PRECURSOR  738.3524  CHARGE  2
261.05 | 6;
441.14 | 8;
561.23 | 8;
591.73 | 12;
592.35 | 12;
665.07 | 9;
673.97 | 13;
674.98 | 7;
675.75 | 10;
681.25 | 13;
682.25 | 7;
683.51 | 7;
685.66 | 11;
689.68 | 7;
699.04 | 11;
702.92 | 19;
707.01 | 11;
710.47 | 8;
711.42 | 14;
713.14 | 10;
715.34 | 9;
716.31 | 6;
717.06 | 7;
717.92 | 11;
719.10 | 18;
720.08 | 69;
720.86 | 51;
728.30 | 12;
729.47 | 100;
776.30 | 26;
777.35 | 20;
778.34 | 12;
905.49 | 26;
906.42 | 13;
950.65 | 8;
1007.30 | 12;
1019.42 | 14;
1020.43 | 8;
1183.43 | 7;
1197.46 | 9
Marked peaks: 561.23 y5; 905.49 y8 +QDT; 441.14 b4-NH3; 681.25 b6-H2O; 729.47 parent-H2O 2+; 906.42 y8 M+1
Proposed peptide: QEEAIQDTSEAVR (90%)
Theoretical neutral mass: 1474.6900 Da; Error: +0.2 ppm; Order taken from the database: Q1-I5, Q6-T8, S9-R13

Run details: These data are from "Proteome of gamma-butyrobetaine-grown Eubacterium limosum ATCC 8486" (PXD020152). Sample organism: Eubacterium limosum. The sample: strain: ATCC 8486; genome: CP019962.1; material: cells; treatment: gamma-butyrobetaine as growth substrate; dose: 50 mM; medium: defined anaerobic low salt medium. The protease used was trypsin. Instrument = Orbitrap Fusion. Low-resolution MS/MS; allow 0.5 m/z on fragment masses.